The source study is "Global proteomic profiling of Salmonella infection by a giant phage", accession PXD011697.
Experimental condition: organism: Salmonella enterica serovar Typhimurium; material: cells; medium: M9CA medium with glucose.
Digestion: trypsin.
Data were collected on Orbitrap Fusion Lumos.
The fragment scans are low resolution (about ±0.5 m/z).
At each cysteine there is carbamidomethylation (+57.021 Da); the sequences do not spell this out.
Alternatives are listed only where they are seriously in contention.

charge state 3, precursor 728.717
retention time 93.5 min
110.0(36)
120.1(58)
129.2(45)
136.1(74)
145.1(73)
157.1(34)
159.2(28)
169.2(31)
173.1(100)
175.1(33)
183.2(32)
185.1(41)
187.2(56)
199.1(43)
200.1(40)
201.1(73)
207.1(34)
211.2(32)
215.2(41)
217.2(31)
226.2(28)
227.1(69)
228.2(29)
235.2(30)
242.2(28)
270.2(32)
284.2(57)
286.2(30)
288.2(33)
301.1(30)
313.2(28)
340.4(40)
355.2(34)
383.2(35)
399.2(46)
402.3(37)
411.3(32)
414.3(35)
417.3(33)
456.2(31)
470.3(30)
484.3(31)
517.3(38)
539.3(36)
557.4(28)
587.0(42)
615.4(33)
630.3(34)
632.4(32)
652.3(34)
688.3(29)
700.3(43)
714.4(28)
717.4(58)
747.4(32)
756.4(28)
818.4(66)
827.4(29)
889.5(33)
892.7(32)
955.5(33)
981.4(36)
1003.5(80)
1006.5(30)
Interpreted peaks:
mz,ion
402.3,y4
630.3,y6 +VE
717.4,y7 +S
818.4,y8 +T
889.5,y9 +A
1003.5,y10 +N
615.4,y12²⁺ +LL
201.1,b2 +AE
756.4,b7
955.5,b9 +AQ
313.2,y3-H2O
173.1,a2
827.4,b8 or b16²⁺
Candidates, best first: {"AESEPELAQLLNATSVEAIAK": 0.99}
Matched intensity: 25% | Cleavages seen: 9 of 20 | Measured neutral mass: 2183.129 Da